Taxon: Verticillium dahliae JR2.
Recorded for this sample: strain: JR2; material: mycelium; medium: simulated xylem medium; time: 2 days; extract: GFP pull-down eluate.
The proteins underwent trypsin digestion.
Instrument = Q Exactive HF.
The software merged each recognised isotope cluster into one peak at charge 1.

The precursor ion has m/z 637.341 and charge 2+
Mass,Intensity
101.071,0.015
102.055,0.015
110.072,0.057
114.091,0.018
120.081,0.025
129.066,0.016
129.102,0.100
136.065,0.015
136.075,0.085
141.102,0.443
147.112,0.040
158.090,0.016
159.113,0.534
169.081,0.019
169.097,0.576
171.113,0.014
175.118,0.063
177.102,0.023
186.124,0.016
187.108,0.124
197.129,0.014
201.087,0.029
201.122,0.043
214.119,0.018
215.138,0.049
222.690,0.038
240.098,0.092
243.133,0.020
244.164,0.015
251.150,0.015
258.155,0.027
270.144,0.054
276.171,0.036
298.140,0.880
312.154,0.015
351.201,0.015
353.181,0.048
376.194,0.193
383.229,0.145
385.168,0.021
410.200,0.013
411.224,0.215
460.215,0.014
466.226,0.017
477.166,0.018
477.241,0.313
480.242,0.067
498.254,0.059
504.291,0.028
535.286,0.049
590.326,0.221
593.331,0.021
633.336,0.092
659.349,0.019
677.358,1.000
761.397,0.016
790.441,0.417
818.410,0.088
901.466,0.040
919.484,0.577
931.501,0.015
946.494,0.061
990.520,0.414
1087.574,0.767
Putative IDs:
1. SVPAEISLTGSGR	very strong, 99%
Modified residues: none
Elemental formula: C53H92N16O20
Monoisotopic mass: 1272.6674 Da
Source protein: 3-oxoacyl-[acyl-carrier-protein] reductase (BJF96_g6287, A0A366NFM8)
Protein positions: 3-15
Specificity: one end was not made by the enzyme
Residues whose order the peaks leave open: S1-V2, G10-G12
Identified fragments:
ion	m/z
y1 +R	175.118
y4 +GSG	376.194
y5 +T	477.241
y6 +L	590.326
y7 +S	677.358
y8 +I	790.441
y9 +E	919.484
y10 +A	990.520
y11 +P	1087.574
b2 +SV	187.108
y1-NH3	158.090
y5-NH3	460.215
y7-H2O	659.349
y9-H2O	901.466
y11-H2O(2+)	535.286
b2-H2O	169.097
b5-H2O	466.226
a2	159.113
int VP	197.129
int AE	201.087
int IS	201.122
int LT	215.138
int EI	243.133
int PAE	298.140
int PAEI	411.224
int PAEIS	498.254
Imm-E	102.055